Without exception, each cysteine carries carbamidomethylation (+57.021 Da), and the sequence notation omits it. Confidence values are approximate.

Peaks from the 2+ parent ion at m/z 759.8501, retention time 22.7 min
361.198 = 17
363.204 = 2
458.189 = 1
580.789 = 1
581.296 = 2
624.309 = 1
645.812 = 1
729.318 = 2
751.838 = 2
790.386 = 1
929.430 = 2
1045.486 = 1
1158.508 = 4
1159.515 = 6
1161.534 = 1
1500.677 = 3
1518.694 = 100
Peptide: NDEVRDSQVDWR
Confidence in the match: 90%
Calculated mass: 1517.6859 Da
Error: -0.2 ppm
Cleavages seen: 4 of 11
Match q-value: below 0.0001
Neutral mass: 1517.686 Da
Peak labels: 361.198 (y2), 458.189 (b4), 580.789 (y9^2+), 729.318 (b6), 790.386 (y6), 1158.508 (b10), 1159.515 (b10 isotope), 1518.694 (precursor)

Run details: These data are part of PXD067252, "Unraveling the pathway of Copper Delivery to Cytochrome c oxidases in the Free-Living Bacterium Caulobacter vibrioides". The analysed material came from Caulobacter vibrioides NA1000. Sample conditions: strain: NA1000; material: whole cells. Protease for the digest: trypsin. Measurements were performed with timsTOF Pro as the instrument.